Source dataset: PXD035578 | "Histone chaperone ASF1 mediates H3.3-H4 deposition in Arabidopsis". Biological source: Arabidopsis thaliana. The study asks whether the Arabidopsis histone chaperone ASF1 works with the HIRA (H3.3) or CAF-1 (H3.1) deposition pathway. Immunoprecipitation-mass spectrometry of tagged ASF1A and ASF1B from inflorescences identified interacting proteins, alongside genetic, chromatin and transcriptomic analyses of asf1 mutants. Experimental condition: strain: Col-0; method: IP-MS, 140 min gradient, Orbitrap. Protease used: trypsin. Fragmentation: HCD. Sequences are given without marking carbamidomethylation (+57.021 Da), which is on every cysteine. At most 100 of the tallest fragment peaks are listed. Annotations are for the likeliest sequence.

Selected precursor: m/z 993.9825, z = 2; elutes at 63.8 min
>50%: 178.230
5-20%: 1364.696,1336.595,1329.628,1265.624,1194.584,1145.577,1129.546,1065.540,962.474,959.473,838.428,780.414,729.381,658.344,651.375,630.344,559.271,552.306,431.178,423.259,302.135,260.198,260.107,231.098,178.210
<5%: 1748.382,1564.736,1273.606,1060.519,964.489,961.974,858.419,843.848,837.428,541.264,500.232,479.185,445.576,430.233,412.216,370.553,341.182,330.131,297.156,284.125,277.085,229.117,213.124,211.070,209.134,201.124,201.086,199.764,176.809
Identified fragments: b2-17 at 213.124 | y2 at 260.198 | internal TEA-18 at 284.125 | internal TEA at 302.135 | internal EAE at 330.131 | b3-18 at 341.182 | b4-18 at 412.216 | y3 at 423.259 | b4 at 430.233 | internal TEAE at 431.178 | internal ETTM(ox) at 479.185 | b5-18 at 541.264 | y4 at 552.306 | b5 at 559.271 | a6 at 630.344 | y5 at 651.375 | b6 at 658.344 | b7 at 729.381 | y6 at 780.414 | b8 at 858.419 | b9 at 959.473 | b10 at 1060.519 | y9 at 1129.546 | y10-64 at 1194.584 | y11-64 at 1265.624 | y11 at 1329.628 | b12 at 1336.595 | y12-64 at 1364.696
Possible sequences:
#1 KTEAEVAETTM(ox)EVEYLK | near certain, 99%
Modified residues: oxidation on M11
Chemical formula: C85H139N19O33S
Theoretical neutral mass: 1985.9503 Da
Explained intensity: 46%
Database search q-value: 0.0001
Observed mass: 1985.950 Da